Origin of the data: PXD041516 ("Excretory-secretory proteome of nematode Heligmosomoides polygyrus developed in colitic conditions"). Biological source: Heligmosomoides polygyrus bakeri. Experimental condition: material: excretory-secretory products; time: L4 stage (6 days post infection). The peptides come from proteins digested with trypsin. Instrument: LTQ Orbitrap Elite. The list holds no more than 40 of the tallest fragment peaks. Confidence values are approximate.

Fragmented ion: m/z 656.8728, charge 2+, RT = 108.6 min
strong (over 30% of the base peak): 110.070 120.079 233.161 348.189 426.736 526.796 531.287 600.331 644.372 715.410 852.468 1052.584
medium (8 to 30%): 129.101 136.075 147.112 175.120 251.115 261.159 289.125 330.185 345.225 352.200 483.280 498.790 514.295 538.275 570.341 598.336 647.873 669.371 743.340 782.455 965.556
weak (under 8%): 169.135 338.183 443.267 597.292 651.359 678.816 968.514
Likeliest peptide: LFSLHALGELGR (almost certain, 99%)
Modified residues: none; Formula: C60H97N17O16; Theoretical neutral mass: 1311.7299 Da; Mass error: +0.9 ppm; Explained intensity: 81%; Precursor neutral mass: 1311.731 Da; Order not fixed by the main ion series: G8-E9, L10-G11
Peak identities: 715.410 y7 | 852.468 y8 | 426.736 y8++ | 526.796 y10++ | 644.372 y6 | 1052.584 y10 | 600.331 y11++ | 531.287 y5 | 348.189 b3 | 120.079 immonium F | 110.070 immonium H | 261.159 b2 | 330.185 b3-H2O | 669.371 b6 | 598.336 b5 | 570.341 a5 | 483.280 y9++ | 647.873 parent-H2O++ | 965.556 y9 | 345.225 y3 | 175.120 y1 | 782.455 b7 | 651.359 b6-H2O | 968.514 b9 | 443.267 b4-H2O | 338.183 int(SLH)